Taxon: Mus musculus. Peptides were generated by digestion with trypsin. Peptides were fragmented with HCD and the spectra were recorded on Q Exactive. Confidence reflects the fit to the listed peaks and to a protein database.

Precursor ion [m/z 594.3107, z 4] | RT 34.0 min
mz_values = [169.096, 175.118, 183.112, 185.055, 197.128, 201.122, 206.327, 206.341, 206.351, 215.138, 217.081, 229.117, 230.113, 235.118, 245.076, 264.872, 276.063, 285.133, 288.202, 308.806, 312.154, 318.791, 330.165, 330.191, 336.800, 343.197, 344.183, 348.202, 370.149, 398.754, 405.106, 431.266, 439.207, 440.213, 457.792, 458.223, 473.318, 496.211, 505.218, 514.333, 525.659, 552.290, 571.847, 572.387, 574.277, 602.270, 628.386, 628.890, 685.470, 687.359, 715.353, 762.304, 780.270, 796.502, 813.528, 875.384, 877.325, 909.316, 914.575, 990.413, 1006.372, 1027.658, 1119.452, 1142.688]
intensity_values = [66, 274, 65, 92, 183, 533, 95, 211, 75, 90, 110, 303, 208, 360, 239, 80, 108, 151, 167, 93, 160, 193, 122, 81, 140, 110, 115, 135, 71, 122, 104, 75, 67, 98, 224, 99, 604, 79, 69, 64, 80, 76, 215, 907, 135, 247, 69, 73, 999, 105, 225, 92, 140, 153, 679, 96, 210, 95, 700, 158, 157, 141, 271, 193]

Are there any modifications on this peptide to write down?
Yes. To report: carbamidomethylation on C7 and carbamidomethylation on K17.

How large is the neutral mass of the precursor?
That works out to 2373.214 Da: (m/z − 1.00728) × 4.

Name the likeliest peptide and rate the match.
IPHFGYC[Carbamidomethyl]DEIDLTQLVK[Carbamidomethyl]LR
Certainty: 90%
Lower-ranked matches: none

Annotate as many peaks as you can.
y1 = 175.118 | LT-H2O internal = 197.128 | ID-CO internal = 201.122 | LT internal = 215.138 | DE-CO internal = 217.081 | ID internal = 229.117 | TQ internal = 230.113 | PH internal = 235.118 | DE internal = 245.076 | C[Carbamidomethyl]D internal = 276.063 | HF internal = 285.133 | y2 = 288.202 | DLT-H2O internal = 312.154 | DLT internal = 330.165 | b3-H2O = 330.191 | LTQ internal = 343.197 | b3 = 348.202 | y6-NH3++ = 398.754 | C[Carbamidomethyl]DE internal = 405.106 | PHFG internal = 439.207 | y7++ = 457.792 | DLTQ internal = 458.223 | y3 = 473.318 | HFGY internal = 505.218 | y8++ = 514.333 | b5 = 552.290 | y9++ = 571.847 | y4 = 572.387 | PHFGY internal = 602.270 | y10++ = 628.386 | y10++ iso1 = 628.890 | y5 = 685.470 | a6 = 687.359 | b6 = 715.353 | PHFGYC[Carbamidomethyl] internal = 762.304 | y6-NH3 = 796.502 | y6 = 813.528 | b7 = 875.384 | y7 = 914.575 | b8 = 990.413 | y8 = 1027.658 | b9 = 1119.452 | y9 = 1142.688